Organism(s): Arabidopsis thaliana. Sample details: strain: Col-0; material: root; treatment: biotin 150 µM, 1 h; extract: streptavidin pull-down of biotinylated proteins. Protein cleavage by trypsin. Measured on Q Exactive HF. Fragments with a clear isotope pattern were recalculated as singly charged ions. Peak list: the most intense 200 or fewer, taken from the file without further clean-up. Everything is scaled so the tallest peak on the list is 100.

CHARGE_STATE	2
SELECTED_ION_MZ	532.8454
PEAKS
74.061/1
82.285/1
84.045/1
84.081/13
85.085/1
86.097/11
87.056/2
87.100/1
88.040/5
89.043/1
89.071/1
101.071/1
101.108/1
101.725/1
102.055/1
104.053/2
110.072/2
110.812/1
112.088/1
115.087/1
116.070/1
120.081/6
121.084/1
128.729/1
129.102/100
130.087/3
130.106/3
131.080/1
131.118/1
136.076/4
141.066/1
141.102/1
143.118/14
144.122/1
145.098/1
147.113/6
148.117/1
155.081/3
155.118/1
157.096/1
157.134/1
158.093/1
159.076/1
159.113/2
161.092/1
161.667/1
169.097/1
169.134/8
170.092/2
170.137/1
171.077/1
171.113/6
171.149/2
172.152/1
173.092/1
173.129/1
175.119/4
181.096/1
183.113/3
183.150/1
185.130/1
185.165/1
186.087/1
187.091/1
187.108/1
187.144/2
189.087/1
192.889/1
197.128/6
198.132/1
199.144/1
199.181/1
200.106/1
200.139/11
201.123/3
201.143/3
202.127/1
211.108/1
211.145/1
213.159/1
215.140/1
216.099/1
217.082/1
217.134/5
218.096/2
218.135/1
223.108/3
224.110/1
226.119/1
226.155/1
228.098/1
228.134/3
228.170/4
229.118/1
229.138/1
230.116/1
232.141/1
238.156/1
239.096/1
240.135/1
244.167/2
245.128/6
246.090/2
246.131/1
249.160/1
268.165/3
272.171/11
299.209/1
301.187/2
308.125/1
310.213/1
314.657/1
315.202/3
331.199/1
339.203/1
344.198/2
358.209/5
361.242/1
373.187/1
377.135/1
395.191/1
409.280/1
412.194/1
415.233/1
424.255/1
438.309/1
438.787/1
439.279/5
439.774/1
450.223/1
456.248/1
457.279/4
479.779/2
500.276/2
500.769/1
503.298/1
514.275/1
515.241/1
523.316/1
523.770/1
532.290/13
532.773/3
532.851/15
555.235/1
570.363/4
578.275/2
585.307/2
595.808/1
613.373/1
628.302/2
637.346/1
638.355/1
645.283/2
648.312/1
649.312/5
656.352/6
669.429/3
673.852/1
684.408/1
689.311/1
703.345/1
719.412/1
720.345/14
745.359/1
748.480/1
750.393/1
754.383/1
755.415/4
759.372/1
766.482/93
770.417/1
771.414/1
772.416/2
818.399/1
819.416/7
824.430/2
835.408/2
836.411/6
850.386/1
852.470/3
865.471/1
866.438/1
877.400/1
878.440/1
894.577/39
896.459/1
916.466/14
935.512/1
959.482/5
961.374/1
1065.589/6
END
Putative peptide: AVKPVLVGGPK
Est. probability: 99%
Modified residues: none
Chemical formula: C50H89N13O12
Calculated monoisotopic mass: 1063.6754 Da
Share of listed intensity explained: 52%
Bond coverage: 9 of 10
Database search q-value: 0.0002
Precursor neutral mass: 1063.676 Da
Stretches of unproven order: A1-V2
What each peak is:
m/z 147.113: y1
m/z 244.167: y2
m/z 301.187: y3
m/z 358.209: y4
m/z 457.279: y5
m/z 570.363: y6
m/z 669.429: y7
m/z 766.482: y8
m/z 894.577: y9
m/z 171.113: b2
m/z 299.209: b3
m/z 129.102: y1-H2O
m/z 130.087: y1-NH3
m/z 226.155: y2-H2O
m/z 439.279: y9-NH3(2+)
m/z 143.118: a2
m/z 310.213: internal PVL
m/z 409.280: internal PVLV
m/z 438.309: internal KPVL
m/z 84.081: imm. K-NH3
m/z 86.097: imm. L/I
m/z 101.108: imm. K
m/z 85.085: imm. K-NH3 iso1
m/z 87.100: imm. L/I iso1
m/z 130.106: y1-H2O iso1
m/z 144.122: a2 iso1
m/z 148.117: y1 iso1